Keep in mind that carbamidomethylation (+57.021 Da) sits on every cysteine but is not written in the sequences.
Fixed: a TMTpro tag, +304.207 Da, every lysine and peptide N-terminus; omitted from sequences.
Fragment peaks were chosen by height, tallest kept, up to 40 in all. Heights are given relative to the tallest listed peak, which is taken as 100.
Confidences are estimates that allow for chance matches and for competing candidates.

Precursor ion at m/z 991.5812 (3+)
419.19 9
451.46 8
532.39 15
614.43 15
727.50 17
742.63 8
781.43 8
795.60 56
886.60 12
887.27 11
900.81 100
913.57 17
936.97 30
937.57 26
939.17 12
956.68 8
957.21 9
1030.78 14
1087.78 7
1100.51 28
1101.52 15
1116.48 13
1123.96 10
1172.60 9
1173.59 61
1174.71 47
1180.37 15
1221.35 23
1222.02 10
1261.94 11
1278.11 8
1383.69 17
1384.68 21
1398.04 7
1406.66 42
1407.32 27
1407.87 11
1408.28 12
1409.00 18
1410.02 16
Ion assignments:
m/z 419.19: b1
m/z 451.46: y1
m/z 532.39: b2
m/z 614.43: y2
m/z 727.50: y3
m/z 742.63: b4
m/z 781.43: b5-H2O
m/z 795.60: b9 2+
m/z 900.81: b11 2+
m/z 913.57: y4
m/z 936.97: y10 2+
m/z 1030.78: b13 2+
m/z 1087.78: y12 2+
m/z 1100.51: b7
m/z 1101.52: b7 iso1
m/z 1116.48: y13 2+
m/z 1123.96: b14 2+
m/z 1172.60: y14 2+
m/z 1173.59: y6
m/z 1174.71: y6 iso1
m/z 1180.37: b15 2+
m/z 1221.35: y15 2+
m/z 1261.94: b16 2+
m/z 1278.11: y16 2+
m/z 1383.69: y8
Potential peptides:
#1 NLPLGWDGKPIPYWLYK, probability 99%
PTMs: only the fixed ones | Molecular formula: C127[13C]21H221N25[15N]6O32 | Intensity explained: 70% | Cleavages seen: 12 of 16 | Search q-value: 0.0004 | Protein match: Splicing factor 3A subunit 3 (Sf3a3, Q9D554) | Protein positions: 382-398 | Species: Mus musculus | Order not fixed by the main ion series: W6-D7, G8-K9, P10-I11, P12-Y13

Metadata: The sample under study is from Mus musculus. Digested with trypsin. Instrument: Orbitrap Eclipse, CID. The fragment scans are low resolution (about ±0.5 m/z).